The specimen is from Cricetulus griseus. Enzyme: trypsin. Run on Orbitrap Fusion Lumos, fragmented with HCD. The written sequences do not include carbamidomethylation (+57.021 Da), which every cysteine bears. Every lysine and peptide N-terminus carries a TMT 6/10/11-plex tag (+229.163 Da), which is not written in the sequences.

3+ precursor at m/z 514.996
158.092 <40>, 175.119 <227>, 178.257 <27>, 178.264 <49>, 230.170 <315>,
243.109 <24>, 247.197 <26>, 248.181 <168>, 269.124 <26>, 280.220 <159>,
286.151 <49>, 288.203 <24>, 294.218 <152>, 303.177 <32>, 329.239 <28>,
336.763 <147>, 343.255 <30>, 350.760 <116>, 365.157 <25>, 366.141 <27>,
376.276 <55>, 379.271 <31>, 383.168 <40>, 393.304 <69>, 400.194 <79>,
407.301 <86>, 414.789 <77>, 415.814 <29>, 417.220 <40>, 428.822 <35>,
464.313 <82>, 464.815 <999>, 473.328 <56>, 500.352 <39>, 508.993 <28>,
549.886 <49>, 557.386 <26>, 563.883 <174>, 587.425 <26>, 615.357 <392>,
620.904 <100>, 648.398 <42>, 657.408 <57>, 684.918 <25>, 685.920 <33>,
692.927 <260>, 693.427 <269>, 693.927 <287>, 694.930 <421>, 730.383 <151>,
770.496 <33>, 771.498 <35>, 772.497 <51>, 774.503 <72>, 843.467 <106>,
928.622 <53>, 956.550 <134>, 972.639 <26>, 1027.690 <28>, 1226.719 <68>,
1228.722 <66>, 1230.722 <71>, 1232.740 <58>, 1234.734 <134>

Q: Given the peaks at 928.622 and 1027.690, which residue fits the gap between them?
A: gap=99.068; residue=valine (V); residue mass=99.068

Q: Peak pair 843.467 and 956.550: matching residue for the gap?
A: The match is leucine or isoleucine (L/I): gap 113.083, residue mass 113.084.

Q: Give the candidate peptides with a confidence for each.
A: {"KLLDVVNQR": 0.99}

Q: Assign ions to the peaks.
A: 175.119 y1, 303.177 y2, 417.220 y3, 615.357 y5, 730.383 y6, 843.467 y7, 956.550 y8, 587.425 b1, 294.218 b1++, 350.760 b2++, 407.301 b3++, 928.622 b4, 464.815 b4++, 1027.690 b5, 563.883 b6++, 620.904 b7++, 158.092 y1-NH3, 286.151 y2-NH3, 400.194 y3-NH3, 508.993 p-H2O+++, 243.109 int NQ, 230.170 intact tag

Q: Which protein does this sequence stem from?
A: [F-actin]-monooxygenase MICAL1 (Mical1, A0A9J7JDS3), residues 1023 to 1031; it is shared, with other genes numbering 1.

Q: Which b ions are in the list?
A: b1, b2, b3, b4, b5, b6 and b7.

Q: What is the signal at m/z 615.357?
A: m/z 615.357 is assigned as y5, that is, the last 5 residues (VVNQR), charge 1+.